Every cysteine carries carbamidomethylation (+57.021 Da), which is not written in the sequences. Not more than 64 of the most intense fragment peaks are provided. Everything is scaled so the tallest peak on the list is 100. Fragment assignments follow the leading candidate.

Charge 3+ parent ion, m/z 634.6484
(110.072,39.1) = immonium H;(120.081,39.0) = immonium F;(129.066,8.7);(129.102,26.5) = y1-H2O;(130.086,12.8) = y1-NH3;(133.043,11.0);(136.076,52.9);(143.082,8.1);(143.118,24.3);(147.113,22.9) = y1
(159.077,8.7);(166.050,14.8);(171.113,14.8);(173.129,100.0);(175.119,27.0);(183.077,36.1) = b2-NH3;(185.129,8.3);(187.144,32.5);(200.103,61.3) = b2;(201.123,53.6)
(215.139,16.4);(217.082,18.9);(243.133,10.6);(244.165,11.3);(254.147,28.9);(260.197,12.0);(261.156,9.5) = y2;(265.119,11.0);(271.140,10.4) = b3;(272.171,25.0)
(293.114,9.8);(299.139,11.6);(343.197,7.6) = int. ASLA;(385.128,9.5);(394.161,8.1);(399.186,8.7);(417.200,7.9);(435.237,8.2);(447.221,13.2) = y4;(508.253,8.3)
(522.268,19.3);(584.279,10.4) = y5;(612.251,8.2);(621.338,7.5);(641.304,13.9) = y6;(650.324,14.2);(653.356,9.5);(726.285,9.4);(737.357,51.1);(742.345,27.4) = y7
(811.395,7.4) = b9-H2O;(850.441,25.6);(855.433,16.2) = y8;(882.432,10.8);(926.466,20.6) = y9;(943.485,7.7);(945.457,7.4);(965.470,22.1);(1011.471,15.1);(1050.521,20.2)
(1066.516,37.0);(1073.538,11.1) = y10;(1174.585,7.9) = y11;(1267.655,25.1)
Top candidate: AQASLAAN(deam)TFAITGHGENK
ID confidence: highly likely
Mods: deamidation on N8
Chemical formula: C81H128N24O29
Calculated monoisotopic mass: 1900.9279 Da
Precursor mass error: -2.4 ppm
Bond coverage: 12 of 18
Order taken from the database: A1-Q2, S4-N8, G16-E17

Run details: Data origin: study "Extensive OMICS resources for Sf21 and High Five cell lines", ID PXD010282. The study covers Spodoptera frugiperda and Trichoplusia ni. Sample conditions: strain: Sf21; material: cells; extract: tryptic peptides, high pH reversed-phase prefractionated; method: MaxQuant Andromeda peak list, HCD FTMS. Protein digestion was performed with trypsin. Multiply charged fragments may be listed at their singly charged m/z, since the data were charge-deconvoluted.